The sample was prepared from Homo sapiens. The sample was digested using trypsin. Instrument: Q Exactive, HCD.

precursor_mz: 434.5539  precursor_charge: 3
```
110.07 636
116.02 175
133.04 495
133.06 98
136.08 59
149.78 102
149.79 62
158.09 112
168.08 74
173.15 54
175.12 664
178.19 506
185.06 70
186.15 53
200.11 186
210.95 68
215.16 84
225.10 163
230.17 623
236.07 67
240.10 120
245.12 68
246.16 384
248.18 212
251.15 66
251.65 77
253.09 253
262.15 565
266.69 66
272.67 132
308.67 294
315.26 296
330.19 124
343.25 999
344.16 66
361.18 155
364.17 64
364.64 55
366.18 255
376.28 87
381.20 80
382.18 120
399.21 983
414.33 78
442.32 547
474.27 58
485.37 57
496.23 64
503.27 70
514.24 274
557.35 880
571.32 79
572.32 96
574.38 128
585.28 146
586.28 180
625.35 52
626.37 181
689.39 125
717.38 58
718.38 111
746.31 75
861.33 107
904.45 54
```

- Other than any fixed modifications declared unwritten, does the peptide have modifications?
  Modified: yes (a TMT 6/10/11-plex tag on the N-terminus and carbamidomethylation on C4).

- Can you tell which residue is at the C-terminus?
  R, arginine.

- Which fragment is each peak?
  175.12 (y1), 262.15 (y2), 399.21 (y3), 200.11 (y3++), 514.24 (y4), 585.28 (y5), 343.25 (b1), 442.32 (b2), 557.35 (b3), 717.38 (b4), 158.09 (y1-NH3), 245.12 (y2-NH3), 381.20 (y3-H2O), 382.18 (y3-NH3), 496.23 (y4-H2O), 364.64 (y6-NH3++), 315.26 (a1), 414.33 (a2), 689.39 (a4), 225.10 (internal-HS), 253.09 (internal-DH), 110.07 (Imm-H), 133.04 (Imm-C(cam)), 230.17 (tag ion)

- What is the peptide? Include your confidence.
  [TMT6plex]-LVDC[Carbamidomethyl]ADHSR
Posterior probability: 0.99